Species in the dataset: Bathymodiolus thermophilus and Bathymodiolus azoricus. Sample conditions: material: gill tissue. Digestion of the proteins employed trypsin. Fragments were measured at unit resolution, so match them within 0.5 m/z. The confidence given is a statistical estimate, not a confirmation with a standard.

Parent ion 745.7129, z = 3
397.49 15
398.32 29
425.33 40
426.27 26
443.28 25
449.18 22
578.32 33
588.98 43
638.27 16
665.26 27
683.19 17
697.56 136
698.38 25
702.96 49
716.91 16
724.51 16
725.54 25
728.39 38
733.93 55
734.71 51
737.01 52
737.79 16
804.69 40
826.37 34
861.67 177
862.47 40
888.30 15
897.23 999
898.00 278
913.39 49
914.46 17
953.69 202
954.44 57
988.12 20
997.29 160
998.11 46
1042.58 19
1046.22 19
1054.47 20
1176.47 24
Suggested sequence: AGNSIANIEASSYALDNTKPAK
Confidence in the match: 90%
Formula: C95H155N27O35; Precursor error: -0.5 ppm; Intensity explained: 54%; Backbone bonds with an ion: 4 of 21; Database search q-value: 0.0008; Precursor neutral mass: 2234.117 Da; Order taken from the database: A1-N3, I5-A6, I8-K22
Interpreted peaks:
665.26,y19^3
804.69,y15^2
861.67,y16^2
897.23,y17^2 or b18^2
953.69,y18^2
997.29,y19^2